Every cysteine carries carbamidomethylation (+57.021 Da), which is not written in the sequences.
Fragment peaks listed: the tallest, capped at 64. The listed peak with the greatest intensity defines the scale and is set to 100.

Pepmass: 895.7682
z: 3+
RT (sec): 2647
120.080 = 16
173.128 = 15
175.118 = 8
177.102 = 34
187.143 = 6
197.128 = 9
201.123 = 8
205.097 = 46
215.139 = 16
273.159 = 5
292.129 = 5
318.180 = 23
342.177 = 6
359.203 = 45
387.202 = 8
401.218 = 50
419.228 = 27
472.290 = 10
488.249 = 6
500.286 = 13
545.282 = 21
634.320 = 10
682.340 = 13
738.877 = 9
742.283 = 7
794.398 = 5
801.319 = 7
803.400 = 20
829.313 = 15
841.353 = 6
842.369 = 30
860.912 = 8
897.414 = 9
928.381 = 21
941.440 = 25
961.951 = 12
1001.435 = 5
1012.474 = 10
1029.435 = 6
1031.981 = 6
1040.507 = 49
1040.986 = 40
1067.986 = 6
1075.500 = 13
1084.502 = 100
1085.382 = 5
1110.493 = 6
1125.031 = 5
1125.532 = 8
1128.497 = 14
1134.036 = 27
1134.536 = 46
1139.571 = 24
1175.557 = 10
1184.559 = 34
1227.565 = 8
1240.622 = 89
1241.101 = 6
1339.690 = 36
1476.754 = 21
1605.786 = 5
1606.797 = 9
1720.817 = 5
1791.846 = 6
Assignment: GFLTVSGTMADEHVTVVVCHWPSR
How sure: high
Calculated monoisotopic mass: 2684.2839 Da; Bond coverage: 21 of 23; Neutral mass: 2684.283 Da
Identified fragments:
- 120.08: Imm-F
- 173.13: internal-TV-CO
- 175.12: y1+
- 177.10: a2+
- 187.14: internal-LT-CO
- 197.13: internal-LT-H2O
- 201.12: internal-TV
- 205.10: b2+
- 215.14: internal-LT
- 318.18: b3+
- 342.18: y3-NH3+
- 359.20: y3+
- 401.22: b4-H2O+
- 419.23: b4+
- 500.29: b5-H2O+
- 545.28: y4+
- 682.34: y5+
- 738.88: y12++
- 794.40: y13-H2O++
- 803.40: y13++
- 842.37: y6+
- 860.91: y14++
- 941.44: y7+
- 961.95: y16++
- 1012.47: y17++
- 1031.98: y18-H2O++
- 1040.51: y8+
- 1040.99: y18++
- 1075.50: y19-H2O++
- 1084.50: y19++
- 1125.03: y20-H2O++
- 1125.53: y20-NH3++
- 1134.04: y20++
- 1134.54: y20++ isotope
- 1139.57: y9+
- 1175.56: y21-H2O++
- 1184.56: y21++
- 1240.62: y10+
- 1241.10: y22++
- 1339.69: y11+
- 1476.75: y12+
- 1605.79: y13+
- 1606.80: y13+ isotope
- 1720.82: y14+
- 1791.85: y15+

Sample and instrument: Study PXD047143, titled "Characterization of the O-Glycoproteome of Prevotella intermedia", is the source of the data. Species sampled: Prevotella intermedia ATCC 25611 = DSM 20706. Sample details: strain: ATCC 25611. The protease here was trypsin. Instrument: Orbitrap Fusion Lumos.